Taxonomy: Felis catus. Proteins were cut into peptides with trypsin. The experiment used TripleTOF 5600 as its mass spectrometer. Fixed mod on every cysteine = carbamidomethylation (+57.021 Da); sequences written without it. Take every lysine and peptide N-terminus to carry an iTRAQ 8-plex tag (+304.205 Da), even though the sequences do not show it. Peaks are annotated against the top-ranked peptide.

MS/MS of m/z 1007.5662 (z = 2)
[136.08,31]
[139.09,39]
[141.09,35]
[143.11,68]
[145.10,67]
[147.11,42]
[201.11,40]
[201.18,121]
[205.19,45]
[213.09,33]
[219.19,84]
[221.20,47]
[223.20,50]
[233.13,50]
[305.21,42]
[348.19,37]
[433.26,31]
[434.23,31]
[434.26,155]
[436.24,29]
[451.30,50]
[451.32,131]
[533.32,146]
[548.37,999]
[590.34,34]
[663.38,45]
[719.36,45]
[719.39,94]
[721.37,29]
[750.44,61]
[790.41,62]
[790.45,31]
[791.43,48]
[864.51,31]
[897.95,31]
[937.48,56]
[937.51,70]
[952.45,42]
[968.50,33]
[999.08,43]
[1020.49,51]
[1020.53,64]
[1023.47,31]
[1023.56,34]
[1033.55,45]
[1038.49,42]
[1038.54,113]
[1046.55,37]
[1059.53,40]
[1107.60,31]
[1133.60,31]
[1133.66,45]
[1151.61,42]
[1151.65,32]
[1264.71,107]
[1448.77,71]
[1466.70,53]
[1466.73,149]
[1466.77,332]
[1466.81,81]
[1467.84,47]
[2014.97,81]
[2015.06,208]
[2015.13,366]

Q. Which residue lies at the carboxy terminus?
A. K, that is, lysine.

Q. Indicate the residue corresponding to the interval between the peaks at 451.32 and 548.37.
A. The gap comes to 97.05. The residue that fits is proline (P), residue mass 97.05.

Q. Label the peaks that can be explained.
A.
451.32 y1 +K
548.37 y2 +P
750.44 y4 +SD
434.26 b1 +E
533.32 b2 +V
590.34 b3 +G
719.39 b4 +E
790.41 b5 +A
937.51 b6 +F
1038.54 b7 +T
1151.61 b8 +I
1264.71 b9 +L
1466.77 b11 +SD
1020.53 b7-H2O
1133.60 b8-H2O
1448.77 b11-H2O
213.09 internal-DP
305.21 cleaved tag

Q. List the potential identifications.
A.
1) EVGEAFTILSDPK	99%

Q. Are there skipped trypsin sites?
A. No.

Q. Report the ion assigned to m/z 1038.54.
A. The peak at m/z 1038.54 is assigned to b7, which represents the first 7 residues (EVGEAFT), charge 1+.